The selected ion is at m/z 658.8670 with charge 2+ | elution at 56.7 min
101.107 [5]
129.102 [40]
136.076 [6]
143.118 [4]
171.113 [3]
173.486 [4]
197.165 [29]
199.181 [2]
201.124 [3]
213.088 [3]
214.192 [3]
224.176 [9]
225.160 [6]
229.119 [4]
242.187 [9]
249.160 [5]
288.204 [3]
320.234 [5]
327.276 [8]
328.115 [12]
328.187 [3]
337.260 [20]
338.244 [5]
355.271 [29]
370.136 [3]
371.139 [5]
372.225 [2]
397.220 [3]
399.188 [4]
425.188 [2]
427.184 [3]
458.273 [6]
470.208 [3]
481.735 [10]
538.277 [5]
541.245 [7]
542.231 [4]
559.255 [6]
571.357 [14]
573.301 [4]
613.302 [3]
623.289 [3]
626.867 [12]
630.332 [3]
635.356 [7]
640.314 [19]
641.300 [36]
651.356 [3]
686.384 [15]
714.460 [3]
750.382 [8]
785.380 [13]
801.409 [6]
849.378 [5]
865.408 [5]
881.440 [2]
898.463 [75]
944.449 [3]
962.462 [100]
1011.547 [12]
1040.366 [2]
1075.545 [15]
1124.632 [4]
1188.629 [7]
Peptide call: KLIPDDVM[+15.9949]TRL
Certainty: 99%
Precursor error: +1.9 ppm; Bonds covered: 7 of 10; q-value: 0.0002; From protein: GTP:AMP phosphotransferase AK3, mitochondrial (AK3, Q9UIJ7); Residues: 64-74; Organism: Homo sapiens; Order not shown by the fragments: V7-T9, R10-L11
Ion assignments:
mz,ion
101.107,a1
214.192,a2
224.176,b2-18
225.160,b2-17
242.187,b2
288.204,y2
327.276,a3
328.115,int PDD
337.260,b3-18
338.244,b3-17
355.271,b3
372.225,y3-17
427.184,int PDDV
481.735,y8^2
538.277,y9^2
571.357,y5-64
626.867,precursor-64^2
635.356,y5
686.384,y6-64
750.382,y6
801.409,y7-64
865.408,y7
898.463,y8-64
944.449,y8-18
962.462,y8
1011.547,y9-64
1075.545,y9
1124.632,y10-64
1188.629,y10

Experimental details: organism=Homo sapiens. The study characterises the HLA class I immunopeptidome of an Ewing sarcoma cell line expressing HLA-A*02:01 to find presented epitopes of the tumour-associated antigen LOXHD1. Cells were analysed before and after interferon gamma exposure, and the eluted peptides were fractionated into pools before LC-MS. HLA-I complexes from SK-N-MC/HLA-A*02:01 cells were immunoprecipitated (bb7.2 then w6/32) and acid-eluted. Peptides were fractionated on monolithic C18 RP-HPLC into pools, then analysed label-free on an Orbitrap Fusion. Sample conditions: run type: fraction series; strain: SK-N-MC expressing HLA-A*02:01; material: cells; health: Ewing sarcoma; treatment: interferon gamma; dose: 100 IU/mL; time: 24 h; extract: HLA class I peptides (bb7.2 immunoprecipitation); fraction: 5. The samples were not digested with a protease. Instrument: Orbitrap Fusion (fragmentation by HCD).